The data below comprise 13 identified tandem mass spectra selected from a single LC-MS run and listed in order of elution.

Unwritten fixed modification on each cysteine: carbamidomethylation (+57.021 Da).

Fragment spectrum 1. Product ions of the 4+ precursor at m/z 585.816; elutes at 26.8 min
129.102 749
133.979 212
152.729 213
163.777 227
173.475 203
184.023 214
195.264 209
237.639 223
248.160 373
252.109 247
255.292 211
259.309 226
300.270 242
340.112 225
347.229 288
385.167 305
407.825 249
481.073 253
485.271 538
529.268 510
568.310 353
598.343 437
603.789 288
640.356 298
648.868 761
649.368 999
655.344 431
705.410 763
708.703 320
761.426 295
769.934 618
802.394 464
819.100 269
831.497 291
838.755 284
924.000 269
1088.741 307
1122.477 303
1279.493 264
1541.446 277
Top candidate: KQDLTSEEITNHIEAGKVVTK
Est. probability: 0.90
Modifications: none
Formula: C100H170N28O36
Matched intensity: 54%
Organism: Escherichia coli
Precursor neutral mass: 2339.235 Da
Peak annotations: 129.102 = y1-H2O; 248.160 = y2; 252.109 = int(NH); 347.229 = y3; 485.271 = b4; 568.310 = b5-H2O; 598.343 = y11^2; 640.356 = y12-NH3^2; 648.868 = y12^2; 649.368 = y12^2 isotope; 655.344 = b6-H2O; 705.410 = y13^2; 769.934 = y14^2; 802.394 = b7; 831.497 = y8

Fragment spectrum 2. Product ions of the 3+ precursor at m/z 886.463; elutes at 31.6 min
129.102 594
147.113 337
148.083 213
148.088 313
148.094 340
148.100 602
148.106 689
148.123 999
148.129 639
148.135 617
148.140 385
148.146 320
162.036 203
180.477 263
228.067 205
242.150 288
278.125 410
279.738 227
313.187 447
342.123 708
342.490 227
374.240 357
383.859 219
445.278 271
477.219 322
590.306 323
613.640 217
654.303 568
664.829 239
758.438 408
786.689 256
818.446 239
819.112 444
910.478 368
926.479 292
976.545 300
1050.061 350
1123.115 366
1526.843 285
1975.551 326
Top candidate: M[+15.9949]GHAGAIIAGGKGTADEKFAALEAAGVK
Est. probability: 0.90
Modifications: oxidation on M1
Formula: C115H189N33O37S
Matched intensity: 42%
Organism: Escherichia coli
Precursor neutral mass: 2656.367 Da
Peak annotations: 129.102 = y1-H2O; 147.113 = y1; 242.150 = int(GAI); 278.125 = b3-CH4SO; 313.187 = int(AGAI); 342.123 = b3; 374.240 = y4; 445.278 = y5; 477.219 = b6-CH4SO; 590.306 = b7-CH4SO; 654.303 = b7; 758.438 = y8; 818.446 = y26^3; 910.478 = y19^2; 976.545 = y10; 1123.115 = y24^2

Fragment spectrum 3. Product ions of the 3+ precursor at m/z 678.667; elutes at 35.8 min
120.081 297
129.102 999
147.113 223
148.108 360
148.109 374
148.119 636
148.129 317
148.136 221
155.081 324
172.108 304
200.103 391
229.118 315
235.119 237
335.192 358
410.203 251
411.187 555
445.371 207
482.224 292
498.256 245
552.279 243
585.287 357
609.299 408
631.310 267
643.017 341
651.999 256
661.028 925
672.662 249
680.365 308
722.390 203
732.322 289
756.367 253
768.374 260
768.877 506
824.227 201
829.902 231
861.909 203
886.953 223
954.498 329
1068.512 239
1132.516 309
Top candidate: QALDAAGFKDTAIM[+15.9949]SYSTK
Est. probability: 0.90
Modifications: oxidation on M14
Formula: C88H140N22O31S
Matched intensity: 53%
Organism: Escherichia coli
Precursor neutral mass: 2032.979 Da
Peak annotations: 120.081 = immonium F; 129.102 = y1-H2O; 147.113 = y1; 172.108 = a2; 200.103 = b2; 229.118 = int(LD); 335.192 = y3; 410.203 = b4-H2O; 411.187 = b4-NH3; 482.224 = b5-NH3; 498.256 = y4; 552.279 = b6-H2O; 585.287 = y5; 609.299 = b7-H2O; 672.662 = p-H2O^3; 732.322 = y6; 756.367 = b8-H2O; 768.374 = y14^2; 768.877 = b15^2; 1132.516 = y10

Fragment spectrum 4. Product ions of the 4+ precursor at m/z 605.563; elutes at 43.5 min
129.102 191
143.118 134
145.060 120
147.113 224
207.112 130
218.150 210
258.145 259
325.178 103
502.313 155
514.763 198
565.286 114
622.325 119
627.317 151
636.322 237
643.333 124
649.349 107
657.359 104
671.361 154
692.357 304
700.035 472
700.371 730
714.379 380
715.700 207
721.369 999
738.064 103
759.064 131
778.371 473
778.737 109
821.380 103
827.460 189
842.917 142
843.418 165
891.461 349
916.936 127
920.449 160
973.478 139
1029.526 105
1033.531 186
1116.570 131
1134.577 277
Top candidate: SGISFVDRSEVLTHIGNEM[+15.9949]LAK
Est. probability: 0.99
Modifications: oxidation on M19
Formula: C104H171N29O35S
Matched intensity: 41%
Organism: Escherichia coli
Precursor neutral mass: 2418.223 Da
Peak annotations: 129.102 = y1-H2O; 145.060 = b2; 147.113 = y1; 218.150 = y2; 258.145 = b3; 514.763 = y9^2; 565.286 = y10^2; 643.333 = y17^3; 657.359 = y6-CH4SO; 671.361 = y12^2; 692.357 = y18^3; 714.379 = y7-CH4SO; 759.064 = y20^3; 778.371 = y7; 827.460 = y8-CH4SO; 891.461 = y8; 1029.526 = y18-NH3^2

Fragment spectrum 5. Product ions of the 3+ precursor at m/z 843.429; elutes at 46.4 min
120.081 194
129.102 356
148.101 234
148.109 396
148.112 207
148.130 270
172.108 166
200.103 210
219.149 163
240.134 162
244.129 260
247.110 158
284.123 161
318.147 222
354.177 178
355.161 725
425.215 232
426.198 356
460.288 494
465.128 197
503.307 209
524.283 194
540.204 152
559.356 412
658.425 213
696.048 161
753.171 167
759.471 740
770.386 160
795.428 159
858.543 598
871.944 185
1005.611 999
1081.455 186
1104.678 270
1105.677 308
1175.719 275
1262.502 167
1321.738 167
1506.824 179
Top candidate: QATAAVM[+15.9949]VSM[+15.9949]DDTAVFVTVVGQKK
Est. probability: 0.90
Modifications: oxidation on M7 and oxidation on M10
Formula: C108H182N28O37S2
Matched intensity: 75%
Organism: Escherichia coli
Precursor neutral mass: 2527.265 Da
Peak annotations: 120.081 = immonium F; 129.102 = y1-H2O; 172.108 = a2; 200.103 = b2; 244.129 = int(ATA); 247.110 = int(VM[+15.9949]); 284.123 = b3-NH3; 318.147 = int(AVM[+15.9949]); 354.177 = b4-H2O; 355.161 = b4-NH3; 425.215 = b5-H2O; 426.198 = b5-NH3; 460.288 = y4; 465.128 = int(SM[+15.9949]DD); 503.307 = y9^2; 524.283 = b6-H2O; 559.356 = y5; 658.425 = y6; 759.471 = y7; 770.386 = b8-H2O; 858.543 = y8; 1005.611 = y9; 1104.678 = y10; 1105.677 = y10 isotope; 1175.719 = y11; 1506.824 = y14

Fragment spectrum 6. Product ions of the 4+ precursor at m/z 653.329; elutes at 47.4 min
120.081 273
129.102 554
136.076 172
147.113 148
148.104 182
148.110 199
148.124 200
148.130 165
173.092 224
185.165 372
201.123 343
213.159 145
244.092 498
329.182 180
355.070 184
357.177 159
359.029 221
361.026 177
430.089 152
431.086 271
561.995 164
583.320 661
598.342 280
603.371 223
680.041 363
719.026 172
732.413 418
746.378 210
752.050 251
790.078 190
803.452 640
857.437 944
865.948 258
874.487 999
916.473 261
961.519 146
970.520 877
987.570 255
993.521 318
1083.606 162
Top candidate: AGDIVGEHTAMFADIGERLEITHK
Est. probability: 0.90
Modifications: none
Formula: C113H180N32O37S
Matched intensity: 32%
Organism: Escherichia coli
Precursor neutral mass: 2609.287 Da
Peak annotations: 120.081 = immonium F; 129.102 = y1-H2O; 147.113 = y1; 244.092 = b3; 329.182 = a4; 357.177 = b4; 598.342 = y10^2; 719.026 = y19^3; 752.050 = y20^3; 857.437 = y15-NH3^2; 865.948 = y15^2; 916.473 = y16^2

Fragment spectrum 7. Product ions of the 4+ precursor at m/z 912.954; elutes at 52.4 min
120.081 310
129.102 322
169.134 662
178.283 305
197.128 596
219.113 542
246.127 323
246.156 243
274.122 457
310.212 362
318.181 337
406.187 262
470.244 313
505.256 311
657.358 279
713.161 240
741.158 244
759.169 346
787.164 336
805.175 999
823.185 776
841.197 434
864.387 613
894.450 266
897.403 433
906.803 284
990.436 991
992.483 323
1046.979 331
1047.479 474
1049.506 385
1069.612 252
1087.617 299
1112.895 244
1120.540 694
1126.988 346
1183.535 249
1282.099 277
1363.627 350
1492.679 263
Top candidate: FAVLKEQGLTPVLCIGETEAENEAGKTEEVCAR
Est. probability: 0.99
Modifications: only the fixed ones
Formula: C155H254N42O55S2
Matched intensity: 67%
Organism: Escherichia coli
Precursor neutral mass: 3647.787 Da
Peak annotations: 120.081 = immonium F; 169.134 = int(PV-CO); 197.128 = int(PV); 219.113 = b2; 246.127 = int(LC-CO); 246.156 = y2; 274.122 = int(LC); 310.212 = int(PVL); 318.181 = b3; 406.187 = y3; 470.244 = int(PVLC); 505.256 = y4; 864.387 = y7; 897.403 = y16^2; 990.436 = y18^2; 992.483 = y8; 1046.979 = y19^2; 1047.479 = y19^2 isotope; 1049.506 = y9; 1069.612 = b10-H2O; 1087.617 = b10; 1120.540 = y10; 1126.988 = y20^2; 1183.535 = y21^2; 1363.627 = y12; 1492.679 = y13

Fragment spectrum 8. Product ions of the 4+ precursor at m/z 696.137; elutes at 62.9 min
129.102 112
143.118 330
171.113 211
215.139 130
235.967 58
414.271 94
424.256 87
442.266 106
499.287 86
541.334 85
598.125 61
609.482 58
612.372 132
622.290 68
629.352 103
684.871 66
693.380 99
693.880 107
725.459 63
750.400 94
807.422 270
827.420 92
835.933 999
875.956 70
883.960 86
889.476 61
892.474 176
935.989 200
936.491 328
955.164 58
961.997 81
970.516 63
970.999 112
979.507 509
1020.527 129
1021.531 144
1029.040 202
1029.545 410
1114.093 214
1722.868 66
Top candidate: AVITGLGIVSSIGNNQQEVLASLREGR
Est. probability: 0.99
Modifications: none
Formula: C118H205N37O40
Matched intensity: 83%
Organism: Escherichia coli
Precursor neutral mass: 2780.519 Da
Peak annotations: 143.118 = a2; 171.113 = b2; 215.139 = int(IT); 414.271 = a5; 424.256 = b5-H2O; 442.266 = b5; 612.372 = b7; 629.352 = y11^2; 684.871 = y12-NH3^2; 693.380 = y12^2; 693.880 = y12^2 isotope; 725.459 = b8; 750.400 = y13^2; 807.422 = y14^2; 827.420 = y15-NH3^2; 835.933 = y15^2; 883.960 = y16-NH3^2; 892.474 = y16^2; 935.989 = y17^2; 936.491 = y17^2 isotope; 970.999 = y18-NH3^2; 979.507 = y18^2; 1020.527 = y19-NH3^2; 1029.040 = y19^2; 1029.545 = y19^2 isotope; 1114.093 = y21^2

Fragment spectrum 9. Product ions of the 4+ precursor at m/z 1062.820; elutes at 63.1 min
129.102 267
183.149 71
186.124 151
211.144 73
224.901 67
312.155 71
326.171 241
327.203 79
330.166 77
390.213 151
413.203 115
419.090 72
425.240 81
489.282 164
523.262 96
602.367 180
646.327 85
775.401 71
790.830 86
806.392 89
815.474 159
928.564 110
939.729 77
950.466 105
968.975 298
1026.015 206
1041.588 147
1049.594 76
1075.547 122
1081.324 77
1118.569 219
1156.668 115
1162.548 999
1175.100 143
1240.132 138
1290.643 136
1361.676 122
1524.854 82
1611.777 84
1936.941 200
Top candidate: FGGKVINVINGKTDTLLEISVLPLDSYAKPDIEANYQGR
Est. probability: 0.90
Modifications: none
Formula: C191H307N49O60
Matched intensity: 74%
Organism: Escherichia coli
Precursor neutral mass: 4247.251 Da
Peak annotations: 183.149 = int(LP-CO); 186.124 = int(GK); 211.144 = int(LP); 312.155 = int(DTL-H2O); 326.171 = int(PLD); 327.203 = int(VIN); 330.166 = int(DTL); 390.213 = b4; 413.203 = int(PLDS); 489.282 = b5; 523.262 = y4; 602.367 = b6; 806.392 = y14^2; 815.474 = b8; 928.564 = b9; 950.466 = y8; 968.975 = y17^2; 1041.588 = b20-H2O^2; 1118.569 = y20^2; 1156.668 = b22^2; 1162.548 = y10; 1175.100 = y21^2; 1290.643 = y11; 1361.676 = y12; 1611.777 = y14; 1936.941 = y17

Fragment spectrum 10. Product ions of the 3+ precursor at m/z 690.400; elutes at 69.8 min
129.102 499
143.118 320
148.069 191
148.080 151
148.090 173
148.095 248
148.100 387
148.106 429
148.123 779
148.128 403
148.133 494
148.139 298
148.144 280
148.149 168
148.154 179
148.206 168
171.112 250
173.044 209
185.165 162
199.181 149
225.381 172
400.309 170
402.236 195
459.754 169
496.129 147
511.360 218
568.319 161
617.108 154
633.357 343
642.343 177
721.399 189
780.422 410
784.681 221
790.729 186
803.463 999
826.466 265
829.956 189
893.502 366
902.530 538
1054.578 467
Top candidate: GIIKVGEEVEIVGIKETQK
Est. probability: 0.90
Modifications: none
Formula: C92H161N23O30
Matched intensity: 38%
Organism: Escherichia coli
Precursor neutral mass: 2068.178 Da
Peak annotations: 129.102 = y1-H2O; 143.118 = a2; 171.112 = b2; 402.236 = y7^2; 511.360 = b5; 633.357 = y5; 803.463 = y7; 826.466 = b8; 893.502 = y16^2; 902.530 = y8; 1054.578 = b10

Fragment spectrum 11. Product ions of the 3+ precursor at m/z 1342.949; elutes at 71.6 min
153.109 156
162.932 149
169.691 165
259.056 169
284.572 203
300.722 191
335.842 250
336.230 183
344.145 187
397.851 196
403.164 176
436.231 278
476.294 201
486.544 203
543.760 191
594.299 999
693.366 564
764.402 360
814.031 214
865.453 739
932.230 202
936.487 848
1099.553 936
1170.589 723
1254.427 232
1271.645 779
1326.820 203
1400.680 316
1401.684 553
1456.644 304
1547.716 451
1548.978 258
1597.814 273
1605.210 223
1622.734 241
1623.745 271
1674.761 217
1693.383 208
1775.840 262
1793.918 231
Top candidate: LDDTSSEFNTQRVECLELDNLM[+15.9949]ETAYATAVSANFR
Est. probability: 0.90
Modifications: oxidation on M22
Formula: C169H264N46O64S2
Matched intensity: 58%
Organism: Escherichia coli
Precursor neutral mass: 4025.825 Da
Peak annotations: 344.145 = b3; 403.164 = int(ECL); 436.231 = y3; 594.299 = y5; 693.366 = y6; 764.402 = y7; 865.453 = y8; 936.487 = y9; 1099.553 = y10; 1170.589 = y11; 1271.645 = y12; 1400.680 = y13; 1547.716 = y14; 1622.734 = b14; 1623.745 = b14 isotope

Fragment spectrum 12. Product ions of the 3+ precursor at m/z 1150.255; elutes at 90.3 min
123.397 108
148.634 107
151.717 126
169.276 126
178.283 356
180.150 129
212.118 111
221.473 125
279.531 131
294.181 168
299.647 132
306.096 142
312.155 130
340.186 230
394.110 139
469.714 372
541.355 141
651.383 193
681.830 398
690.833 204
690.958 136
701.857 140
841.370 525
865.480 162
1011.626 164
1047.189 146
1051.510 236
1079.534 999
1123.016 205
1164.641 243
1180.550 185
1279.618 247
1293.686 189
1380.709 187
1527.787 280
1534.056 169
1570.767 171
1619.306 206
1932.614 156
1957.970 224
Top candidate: IVPPSASATNDPLEVTVETFSEWIVDKTQFK
Est. probability: 0.90
Modifications: none
Formula: C157H242N36O51
Matched intensity: 33%
Organism: Escherichia coli
Precursor neutral mass: 3447.743 Da
Peak annotations: 294.181 = y2; 651.383 = y5; 865.480 = y7; 1047.189 = y28^3; 1079.534 = y29^3; 1164.641 = y9; 1293.686 = y10; 1380.709 = y11; 1527.787 = y12; 1957.970 = y16

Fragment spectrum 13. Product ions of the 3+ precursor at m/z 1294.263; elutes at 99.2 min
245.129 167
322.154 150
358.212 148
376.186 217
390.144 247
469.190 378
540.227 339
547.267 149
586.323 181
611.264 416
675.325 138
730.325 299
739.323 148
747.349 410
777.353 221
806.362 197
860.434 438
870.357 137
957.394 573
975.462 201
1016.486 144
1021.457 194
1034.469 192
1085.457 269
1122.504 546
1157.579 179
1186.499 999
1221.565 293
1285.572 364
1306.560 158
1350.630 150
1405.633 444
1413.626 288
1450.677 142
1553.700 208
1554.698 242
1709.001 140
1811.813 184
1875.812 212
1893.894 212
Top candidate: SGMNPFLLDSEDVFIDLLTDSGTGAVTQSMQAAM[+15.9949]M[+15.9949]R
Est. probability: 0.99
Modifications: oxidation on M34 and oxidation on M35
Formula: C163H262N42O59S4
Matched intensity: 89%
Organism: Escherichia coli
Precursor neutral mass: 3879.767 Da
Peak annotations: 245.129 = int(PF); 322.154 = y2; 358.212 = int(PFL); 376.186 = int(FID); 390.144 = b4; 469.190 = y3; 540.227 = y4; 547.267 = y5-CH4SO; 586.323 = int(PFLLD); 611.264 = y5; 675.325 = y6-CH4SO; 730.325 = b7-NH3; 739.323 = y6; 747.349 = b7; 777.353 = y15-H2O^2; 806.362 = y7-CH4SO; 860.434 = b8; 870.357 = y7; 957.394 = y8; 975.462 = b9; 1021.457 = y9-CH4SO; 1085.457 = y9; 1122.504 = y10-CH4SO; 1186.499 = y10; 1221.565 = y11-CH4SO; 1285.572 = y11; 1306.560 = b12; 1405.633 = b13; 1413.626 = y13; 1450.677 = y14-CH4SO; 1553.700 = y15-H2O; 1554.698 = y15-H2O isotope; 1893.894 = b17

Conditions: In terms of species, the sample is from Escherichia coli. E. coli K-12 lysate SEC-fractionated, crosslinked with DSS, pooled, reduced/alkylated, LysC/trypsin digested, SCX and hSAX fractionated; nano-RP C18 50 cm LC, Q Exactive HF (or Fusion Lumos), top10 stepped-HCD, precursors z=3-6. The sample: material: Fanconi anaemia monoubiquitin ligase complex; extract: SCX fractionation; fraction: SCX 25 to 28. The protease here was trypsin.